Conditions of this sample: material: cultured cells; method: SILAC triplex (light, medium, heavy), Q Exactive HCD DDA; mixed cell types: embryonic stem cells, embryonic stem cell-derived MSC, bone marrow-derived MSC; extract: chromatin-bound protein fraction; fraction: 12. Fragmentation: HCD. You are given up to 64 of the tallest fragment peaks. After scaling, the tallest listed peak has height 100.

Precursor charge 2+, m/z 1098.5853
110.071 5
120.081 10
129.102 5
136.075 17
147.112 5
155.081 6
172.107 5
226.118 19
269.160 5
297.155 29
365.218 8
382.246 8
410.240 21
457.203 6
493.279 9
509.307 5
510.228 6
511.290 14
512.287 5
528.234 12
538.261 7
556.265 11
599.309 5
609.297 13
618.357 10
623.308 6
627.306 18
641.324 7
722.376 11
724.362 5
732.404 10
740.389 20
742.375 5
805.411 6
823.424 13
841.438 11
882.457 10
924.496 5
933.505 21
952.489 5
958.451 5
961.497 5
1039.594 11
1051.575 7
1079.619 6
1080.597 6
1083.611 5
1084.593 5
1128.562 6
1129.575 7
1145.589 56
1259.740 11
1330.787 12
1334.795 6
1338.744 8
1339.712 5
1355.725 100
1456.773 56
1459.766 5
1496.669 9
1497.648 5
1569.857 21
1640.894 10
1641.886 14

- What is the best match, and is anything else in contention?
  * VSGSPGAAITPLPSTQNGPVFAK | 99%

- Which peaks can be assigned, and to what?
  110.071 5 ?
120.081 10 Imm-F
129.102 5 y1-H2O
136.075 17 ?
147.112 5 y1
155.081 6 int PG
172.107 5 ?
226.118 19 b3-H2O
269.160 5 ?
297.155 29 int PGAA
365.218 8 y3
382.246 8 ?
410.240 21 int PGAAI
457.203 6 ?
493.279 9 ?
509.307 5 ?
510.228 6 ?
511.290 14 ?
512.287 5 ?
528.234 12 ?
538.261 7 b7-H2O
556.265 11 b7
599.309 5 a8
609.297 13 b8-H2O
618.357 10 y6
623.308 6 ?
627.306 18 b8
641.324 7 ?
722.376 11 b9-H2O
724.362 5 ?
732.404 10 y7
740.389 20 b9
742.375 5 ?
805.411 6 ?
823.424 13 b10-H2O
841.438 11 b10
882.457 10 ?
924.496 5 y19-H2O^2
933.505 21 y19^2
952.489 5 ?
958.451 5 ?
961.497 5 y9
1039.594 11 ?
1051.575 7 b12
1079.619 6 ?
1080.597 6 ?
1083.611 5 ?
1084.593 5 ?
1128.562 6 y11-NH3
1129.575 7 y11-NH3 isotope
1145.589 56 y11
1259.740 11 ?
1330.787 12 ?
1334.795 6 ?
1338.744 8 ?
1339.712 5 ?
1355.725 100 y13
1456.773 56 y14
1459.766 5 ?
1496.669 9 ?
1497.648 5 ?
1569.857 21 y15
1640.894 10 y16
1641.886 14 y16 isotope